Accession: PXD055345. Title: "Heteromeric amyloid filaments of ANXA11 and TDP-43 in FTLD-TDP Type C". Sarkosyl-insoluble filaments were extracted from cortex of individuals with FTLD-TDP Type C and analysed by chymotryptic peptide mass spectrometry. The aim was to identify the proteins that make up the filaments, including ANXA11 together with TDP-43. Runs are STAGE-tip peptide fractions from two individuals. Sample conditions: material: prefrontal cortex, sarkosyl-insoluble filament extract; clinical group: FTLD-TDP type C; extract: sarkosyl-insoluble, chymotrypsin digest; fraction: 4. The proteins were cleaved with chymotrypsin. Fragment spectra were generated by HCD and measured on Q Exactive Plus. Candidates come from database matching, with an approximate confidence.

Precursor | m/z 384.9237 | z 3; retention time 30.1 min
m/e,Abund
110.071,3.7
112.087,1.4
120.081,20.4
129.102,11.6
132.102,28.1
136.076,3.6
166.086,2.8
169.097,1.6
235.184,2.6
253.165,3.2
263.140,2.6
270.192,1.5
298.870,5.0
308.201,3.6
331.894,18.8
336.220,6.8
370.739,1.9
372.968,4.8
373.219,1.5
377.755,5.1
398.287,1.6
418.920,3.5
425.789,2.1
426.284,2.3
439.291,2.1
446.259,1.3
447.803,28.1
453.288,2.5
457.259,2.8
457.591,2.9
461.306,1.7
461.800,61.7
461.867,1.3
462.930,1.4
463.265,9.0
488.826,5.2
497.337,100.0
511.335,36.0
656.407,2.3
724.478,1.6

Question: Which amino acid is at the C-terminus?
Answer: Leucine or isoleucine, written L/I.

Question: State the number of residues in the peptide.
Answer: Its length is 10 residues.

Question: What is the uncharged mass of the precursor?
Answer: That works out to 1151.749 Da: (m/z − 1.00728) × 3.

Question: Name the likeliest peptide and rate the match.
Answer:
  IRKVTRPAVL: very strong

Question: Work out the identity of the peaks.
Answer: 112.087 [immonium R-NH3], 132.102 [y1], 253.165 [b2-NH3], 270.192 [b2], 377.755 [b6++], 398.287 [b3], 426.284 [b7++], 453.288 [b8-NH3++], 461.800 [b8++], 511.335 [b9++], 656.407 [y6]